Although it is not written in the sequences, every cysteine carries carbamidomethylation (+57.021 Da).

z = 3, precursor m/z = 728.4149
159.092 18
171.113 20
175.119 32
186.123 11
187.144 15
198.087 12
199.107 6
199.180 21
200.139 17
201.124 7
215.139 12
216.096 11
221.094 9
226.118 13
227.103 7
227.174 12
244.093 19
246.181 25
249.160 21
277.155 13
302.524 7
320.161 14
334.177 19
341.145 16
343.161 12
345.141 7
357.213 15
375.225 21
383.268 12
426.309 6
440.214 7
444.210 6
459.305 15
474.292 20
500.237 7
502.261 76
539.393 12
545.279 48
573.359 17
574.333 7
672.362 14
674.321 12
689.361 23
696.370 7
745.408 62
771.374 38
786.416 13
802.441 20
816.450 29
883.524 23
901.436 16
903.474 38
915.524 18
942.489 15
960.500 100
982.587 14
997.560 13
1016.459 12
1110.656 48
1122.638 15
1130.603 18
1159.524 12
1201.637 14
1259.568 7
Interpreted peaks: y10 960.500 | y7 745.408 | b11 1110.656 | y9 903.474 | y8 816.450 | y2 246.181 | b8 883.524 | LI-CO internal 199.180 | y3 375.225 | VA internal 171.113 | y4 474.292 | NE internal 244.093 | y12 1130.603 | b2 200.139 | y5 573.359 | y3-H2O 357.213 | y10-H2O 942.489 | LT-CO internal 187.144 | b9 982.587 | y13 1201.637 | LI internal 227.174 | LT internal 215.139 | TN-H2O internal 198.087 | b5 539.393 | NEV internal 343.161 | TN internal 216.096 | TNE internal 345.141 | b4 426.309 | TNEV internal 444.210
Assignment: AKLILTNEVAGLGSAGDVVEVK (confidence 0.99)
Modifications: none; Calculated mass: 2182.2209 Da; Error: +0.9 ppm; Share of listed intensity explained: 52%; Backbone bonds with an ion: 15 of 21; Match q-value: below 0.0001; From protein: 50S ribosomal protein L9 (rplI, A0ACD4B6M7); Protein positions: 2-23; Measured neutral mass: 2182.223 Da; Order not fixed by the main ion series: A1-K2, T6-E8, G16-D17, V21-K22

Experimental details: The sample material stems from Microbacterium sp. The sample: strain: HG3. The sample was digested using trypsin. Which instrument? Q Exactive HF.